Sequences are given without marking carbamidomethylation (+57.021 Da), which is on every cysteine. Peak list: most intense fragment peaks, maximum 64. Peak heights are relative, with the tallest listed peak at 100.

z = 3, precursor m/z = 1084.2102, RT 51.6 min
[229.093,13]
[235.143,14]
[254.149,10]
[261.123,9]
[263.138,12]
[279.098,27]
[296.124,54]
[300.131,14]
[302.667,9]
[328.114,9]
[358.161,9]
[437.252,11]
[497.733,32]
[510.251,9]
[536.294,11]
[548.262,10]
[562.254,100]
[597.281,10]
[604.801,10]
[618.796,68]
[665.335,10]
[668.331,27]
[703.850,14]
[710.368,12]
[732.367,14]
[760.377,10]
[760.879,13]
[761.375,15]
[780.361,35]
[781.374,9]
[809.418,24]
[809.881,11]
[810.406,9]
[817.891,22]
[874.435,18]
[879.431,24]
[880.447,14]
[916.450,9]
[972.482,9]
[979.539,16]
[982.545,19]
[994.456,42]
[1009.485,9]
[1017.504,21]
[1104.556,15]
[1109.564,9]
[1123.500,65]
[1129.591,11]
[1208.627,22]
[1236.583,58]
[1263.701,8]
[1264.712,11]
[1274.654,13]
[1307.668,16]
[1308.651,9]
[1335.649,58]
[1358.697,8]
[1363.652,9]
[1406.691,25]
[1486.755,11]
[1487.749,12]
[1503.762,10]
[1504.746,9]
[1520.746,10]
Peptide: RHLEEDVDELVANNITQGLGAMLHSLVYN (0.99)
Modified residues: none
Cleavages seen: 17 of 28
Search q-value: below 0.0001
Organism: Echinococcus multilocularis
Peaks accounted for:
[229.093,13] internal NN
[235.143,14] internal VY-CO
[254.149,10] ?
[261.123,9] ?
[263.138,12] internal VY
[279.098,27] y2-NH3
[296.124,54] y2
[300.131,14] internal ANN
[302.667,9] ?
[328.114,9] ?
[358.161,9] internal DEL
[437.252,11] internal HSLV
[497.733,32] b8++
[510.251,9] ?
[536.294,11] b4
[548.262,10] ?
[562.254,100] b9++
[597.281,10] ?
[604.801,10] ?
[618.796,68] b10++
[665.335,10] b5
[668.331,27] b11++
[703.850,14] b12++
[710.368,12] ?
[732.367,14] y6
[760.377,10] ?
[760.879,13] ?
[761.375,15] ?
[780.361,35] b6
[781.374,9] ?
[809.418,24] ?
[809.881,11] ?
[810.406,9] ?
[817.891,22] b14++
[874.435,18] b15++
[879.431,24] b7
[880.447,14] ?
[916.450,9] b16-NH3++
[972.482,9] ?
[979.539,16] ?
[982.545,19] ?
[994.456,42] b8
[1009.485,9] ?
[1017.504,21] b18++
[1104.556,15] y10
[1109.564,9] ?
[1123.500,65] b9
[1129.591,11] ?
[1208.627,22] ?
[1236.583,58] b10
[1263.701,8] ?
[1264.712,11] ?
[1274.654,13] y12
[1307.668,16] ?
[1308.651,9] ?
[1335.649,58] b11
[1358.697,8] ?
[1363.652,9] b25-NH3++
[1406.691,25] b12
[1486.755,11] ?
[1487.749,12] ?
[1503.762,10] y14
[1504.746,9] ?
[1520.746,10] b13

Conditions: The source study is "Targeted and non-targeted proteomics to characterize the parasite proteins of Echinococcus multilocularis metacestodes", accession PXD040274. Derived from Echinococcus multilocularis. Sample conditions: material: metacestode vesicle tissue; method: nanoLC C18, Q Exactive, data-dependent label-free. The digestion used trypsin. Peptides were fragmented with HCD.